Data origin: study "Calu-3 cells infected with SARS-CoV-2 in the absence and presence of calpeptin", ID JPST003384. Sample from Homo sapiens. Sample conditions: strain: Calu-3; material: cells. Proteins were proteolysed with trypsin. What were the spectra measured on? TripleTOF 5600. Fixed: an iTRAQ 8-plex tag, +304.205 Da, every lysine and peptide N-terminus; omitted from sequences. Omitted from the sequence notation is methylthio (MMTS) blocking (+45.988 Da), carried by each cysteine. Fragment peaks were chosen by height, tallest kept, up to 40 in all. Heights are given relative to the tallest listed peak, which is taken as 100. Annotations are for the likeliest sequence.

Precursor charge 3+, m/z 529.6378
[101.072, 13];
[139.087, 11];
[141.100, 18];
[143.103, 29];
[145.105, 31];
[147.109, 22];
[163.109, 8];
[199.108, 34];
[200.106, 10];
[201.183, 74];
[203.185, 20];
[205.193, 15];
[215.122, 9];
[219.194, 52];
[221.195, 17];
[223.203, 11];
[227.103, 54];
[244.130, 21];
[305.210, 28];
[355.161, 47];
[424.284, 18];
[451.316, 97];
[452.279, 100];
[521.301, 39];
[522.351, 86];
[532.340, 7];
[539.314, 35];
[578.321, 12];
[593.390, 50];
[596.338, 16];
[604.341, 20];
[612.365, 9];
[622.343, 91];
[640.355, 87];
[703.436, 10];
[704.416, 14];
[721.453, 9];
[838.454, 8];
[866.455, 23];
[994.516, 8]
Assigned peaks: 451.32 -> y1; 522.35 -> y2; 593.39 -> y3; 721.45 -> y4; 452.28 -> b1; 539.31 -> b2; 640.36 -> b3; 866.46 -> b5; 994.52 -> b6; 703.44 -> y4-H2O; 704.42 -> y4-NH3; 521.30 -> b2-H2O; 622.34 -> b3-H2O; 424.28 -> a1; 612.37 -> a3; 838.45 -> a5; 199.11 -> int. TP; 227.10 -> int. PE; 355.16 -> int. PEQ; 305.21 -> cleaved tag
Top candidate: FSTPEQAAK
Conf.: 99%
Modified residues: only the fixed ones
Precursor mass error: -0.6 ppm
Share of listed intensity explained: 67%
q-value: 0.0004
From protein: Heterogeneous nuclear ribonucleoprotein L (HNRNPL, P14866)
Protein positions: 485-493
Order taken from the database: P4-E5